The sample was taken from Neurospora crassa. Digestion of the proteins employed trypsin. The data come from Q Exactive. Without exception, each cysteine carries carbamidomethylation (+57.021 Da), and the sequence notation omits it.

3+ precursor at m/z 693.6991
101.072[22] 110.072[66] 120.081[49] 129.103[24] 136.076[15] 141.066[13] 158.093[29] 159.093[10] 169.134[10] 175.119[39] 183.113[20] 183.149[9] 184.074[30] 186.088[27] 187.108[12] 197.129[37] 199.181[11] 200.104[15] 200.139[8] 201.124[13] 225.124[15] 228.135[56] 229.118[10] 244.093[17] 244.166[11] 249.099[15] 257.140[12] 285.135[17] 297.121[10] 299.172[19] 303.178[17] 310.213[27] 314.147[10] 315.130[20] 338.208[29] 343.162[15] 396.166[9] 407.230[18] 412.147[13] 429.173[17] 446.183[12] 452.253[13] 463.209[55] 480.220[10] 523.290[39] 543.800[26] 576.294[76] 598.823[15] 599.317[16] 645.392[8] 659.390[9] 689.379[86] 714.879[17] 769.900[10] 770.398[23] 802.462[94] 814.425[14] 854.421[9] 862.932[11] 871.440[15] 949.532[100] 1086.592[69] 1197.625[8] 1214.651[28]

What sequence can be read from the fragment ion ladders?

At charge 3+, a precursor m/z of 693.6991 gives a neutral mass of 2078.075 Da.

y ions: C-terminus first, starting mass water plus a proton (19.018):
y1 175.119: +156.101 = R
y2 303.178: +128.059 = Q
y3 463.209: +160.031 = C(+57.02)
y4 576.294: +113.085 = L/I
y5 689.379: +113.085 = L/I
y6 802.462: +113.083 = L/I
y7 949.532: +147.070 = F
y8 1086.592: +137.060 = H
y9 1214.651: +128.059 = Q
Last y ion to MH+: 864.43 = residues not identified by this step

b-ion ladder, read starting at the N-terminus, from a single proton (1.007):
b ion 225.124: +224.117 = residues not identified by this step
b ion 338.208: +113.084 = L/I
b ion 452.253: +114.045 = N
b ion 523.290: +71.037 = A

Across the two ladders, b 523.290 to the complement of y 1214.651: 342.15 = residues not identified by this step

Putting the steps together: (224.117 Da)LNA(342.15 Da)QHFLLLCQR. This is not a full sequence. Read L as L or I.

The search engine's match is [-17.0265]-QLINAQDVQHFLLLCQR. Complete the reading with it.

224.117 Da is [-17.0265]-QL, whose residues add up to 224.116.
342.15 Da is QDV, whose residues add up to 342.154.
The whole peptide comes to 2078.073 Da, against 2078.075 measured.

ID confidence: firm, 99%
Interpreted peaks:
101.072 Imm-Q
110.072 Imm-H
120.081 Imm-F
158.093 y1-17
175.119 y1
186.088 internal NA
197.129 a2
200.104 internal AQ
200.139 internal IN-28
225.124 b2
228.135 internal IN
244.093 internal QD
257.140 internal HF-28
285.135 internal HF
299.172 internal INA
303.178 y2
310.213 a3
314.147 internal NAQ
315.130 internal AQD
338.208 b3
343.162 internal QDV
429.173 internal NAQD
446.183 y3-17
452.253 b4
463.209 y3
480.220 internal DVQH
523.290 b5
543.800 y8^2
576.294 y4
599.317 y9-17^2
689.379 y5
714.879 y11^2
769.900 y12-18^2
770.398 y12-17^2
802.462 y6
814.425 y13^2
862.932 y14-17^2
871.440 y14^2
949.532 y7
1086.592 y8
1197.625 y9-17
1214.651 y9